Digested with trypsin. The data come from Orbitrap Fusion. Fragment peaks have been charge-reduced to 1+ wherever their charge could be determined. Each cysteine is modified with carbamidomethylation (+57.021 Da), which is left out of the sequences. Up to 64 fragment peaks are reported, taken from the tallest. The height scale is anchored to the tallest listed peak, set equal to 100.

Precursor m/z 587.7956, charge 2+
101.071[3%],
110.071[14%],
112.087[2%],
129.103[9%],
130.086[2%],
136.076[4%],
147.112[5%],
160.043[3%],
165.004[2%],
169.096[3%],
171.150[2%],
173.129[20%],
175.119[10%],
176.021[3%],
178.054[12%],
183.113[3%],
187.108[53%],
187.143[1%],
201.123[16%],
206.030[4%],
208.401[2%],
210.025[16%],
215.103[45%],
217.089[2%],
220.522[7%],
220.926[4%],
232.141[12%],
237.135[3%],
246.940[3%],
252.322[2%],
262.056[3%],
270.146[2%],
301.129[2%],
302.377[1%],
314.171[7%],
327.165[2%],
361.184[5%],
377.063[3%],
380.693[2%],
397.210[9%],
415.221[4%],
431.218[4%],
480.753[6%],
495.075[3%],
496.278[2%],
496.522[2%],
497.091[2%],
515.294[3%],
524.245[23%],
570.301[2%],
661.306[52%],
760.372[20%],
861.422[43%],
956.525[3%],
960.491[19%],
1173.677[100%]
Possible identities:
- DVVTVHYEGR (prob. 0.99)
Chemical formula: C51H79N15O17 | Theoretical neutral mass: 1173.5778 Da | Mass error: -1.0 ppm | Share of listed intensity explained: 64% | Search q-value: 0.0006 | Observed mass: 1173.577 Da
Assigned peaks: y1 at 175.12, y2 at 232.14, y3 at 361.18, y4 at 524.25, y5 at 661.31, y6 at 760.37, y6^2 at 380.69, y7 at 861.42, y7^2 at 431.22, y8 at 960.49, y8^2 at 480.75, b2 at 215.10, b3 at 314.17, b4 at 415.22, b4-H2O at 397.21, b5-H2O at 496.28, a2 at 187.11, VT-CO internal at 173.13, VT-H2O internal at 183.11, VT internal at 201.12, VH internal at 237.14, HY internal at 301.13, imm H at 110.07, imm R-NH3 at 112.09, imm Y at 136.08